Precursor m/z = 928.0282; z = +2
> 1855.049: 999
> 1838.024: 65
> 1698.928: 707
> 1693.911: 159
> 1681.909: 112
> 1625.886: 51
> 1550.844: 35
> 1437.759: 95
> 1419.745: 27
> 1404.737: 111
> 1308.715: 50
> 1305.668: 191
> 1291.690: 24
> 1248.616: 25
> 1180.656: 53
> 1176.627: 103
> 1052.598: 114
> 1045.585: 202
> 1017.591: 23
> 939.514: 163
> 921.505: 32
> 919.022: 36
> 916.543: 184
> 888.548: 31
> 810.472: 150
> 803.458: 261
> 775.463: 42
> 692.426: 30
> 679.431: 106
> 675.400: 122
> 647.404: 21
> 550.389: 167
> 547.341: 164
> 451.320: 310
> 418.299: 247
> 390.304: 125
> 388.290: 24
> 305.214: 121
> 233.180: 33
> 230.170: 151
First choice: (tmtpro)-IEQQIEMEVK(tmtpro)
Certainty: 0.99
Competing matches: none in contention
Mods: a TMTpro tag on the N-terminus and a TMTpro tag on K10
Theoretical neutral mass: 1854.0418 Da
Error: +0.0 ppm
Matched intensity: 75%
Taxon: Python bivittatus
Observed mass: 1854.042 Da
Residues whose order the peaks leave open: none
Peak labels:
> 1855.049: 999 prec
> 1838.024: 65 n/a
> 1698.928: 707 n/a
> 1693.911: 159 n/a
> 1681.909: 112 n/a
> 1625.886: 51 n/a
> 1550.844: 35 n/a
> 1437.759: 95 y9
> 1419.745: 27 y9-H2O
> 1404.737: 111 b9
> 1308.715: 50 y8
> 1305.668: 191 b8
> 1291.690: 24 y8-NH3
> 1248.616: 25 n/a
> 1180.656: 53 y7
> 1176.627: 103 b7
> 1052.598: 114 y6
> 1045.585: 202 b6
> 1017.591: 23 a6
> 939.514: 163 y5
> 921.505: 32 y5-H2O
> 919.022: 36 prec-H2O++
> 916.543: 184 b5
> 888.548: 31 a5
> 810.472: 150 y4
> 803.458: 261 b4
> 775.463: 42 a4
> 692.426: 30 n/a
> 679.431: 106 y3
> 675.400: 122 b3
> 647.404: 21 a3
> 550.389: 167 y2
> 547.341: 164 b2
> 451.320: 310 y1
> 418.299: 247 b1
> 390.304: 125 a1
> 388.290: 24 n/a
> 305.214: 121 intact tag
> 233.180: 33 n/a
> 230.170: 151 n/a

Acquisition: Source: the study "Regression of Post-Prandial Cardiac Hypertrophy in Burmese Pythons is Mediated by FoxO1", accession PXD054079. The sample derives from Python bivittatus. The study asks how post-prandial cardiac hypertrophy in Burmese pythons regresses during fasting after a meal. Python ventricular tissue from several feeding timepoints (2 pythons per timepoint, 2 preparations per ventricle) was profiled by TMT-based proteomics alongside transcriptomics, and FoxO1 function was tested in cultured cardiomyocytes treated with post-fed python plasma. The sample: material: heart ventricle tissue; mixed: pooled feeding timepoints (TMT multiplex). Proteins were digested with trypsin. Mass spectrometer used: Q Exactive HF-X. Processing: isotope clusters collapsed and converted to charge 1; other peaks left as measured.